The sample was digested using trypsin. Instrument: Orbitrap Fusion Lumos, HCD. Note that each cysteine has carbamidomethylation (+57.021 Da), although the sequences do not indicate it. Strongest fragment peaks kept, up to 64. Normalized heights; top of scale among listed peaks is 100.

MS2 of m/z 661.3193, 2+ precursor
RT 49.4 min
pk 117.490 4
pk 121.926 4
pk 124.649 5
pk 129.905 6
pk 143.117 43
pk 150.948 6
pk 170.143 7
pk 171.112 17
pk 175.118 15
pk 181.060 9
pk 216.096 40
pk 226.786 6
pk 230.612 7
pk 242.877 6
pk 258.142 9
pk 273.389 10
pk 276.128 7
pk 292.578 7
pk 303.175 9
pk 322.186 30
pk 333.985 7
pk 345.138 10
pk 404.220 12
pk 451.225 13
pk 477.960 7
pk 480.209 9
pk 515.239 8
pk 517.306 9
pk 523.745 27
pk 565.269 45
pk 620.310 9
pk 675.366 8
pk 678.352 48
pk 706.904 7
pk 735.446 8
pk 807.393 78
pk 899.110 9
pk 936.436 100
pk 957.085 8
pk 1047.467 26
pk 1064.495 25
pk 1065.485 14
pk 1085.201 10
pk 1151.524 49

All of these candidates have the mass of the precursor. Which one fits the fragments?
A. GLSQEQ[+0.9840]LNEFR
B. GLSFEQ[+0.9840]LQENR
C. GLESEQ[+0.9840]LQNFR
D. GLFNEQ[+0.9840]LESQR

A. b and y ion matches: 12 for A, 5 for B, 4 for C and 4 for D.

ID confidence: 0.99
Assignments: y1 = 175.118, y2 = 322.186, y3 = 451.225, y4 = 565.269, y5 = 678.352, y6 = 807.393, y7 = 936.436, y8 = 1064.495, y9 = 1151.524, b2 = 171.112, b3 = 258.142, b5 = 515.239, y8-NH3 = 1047.467, y8-H2O++ = 523.745, a2 = 143.117, int SQ = 216.096, int SQE = 345.138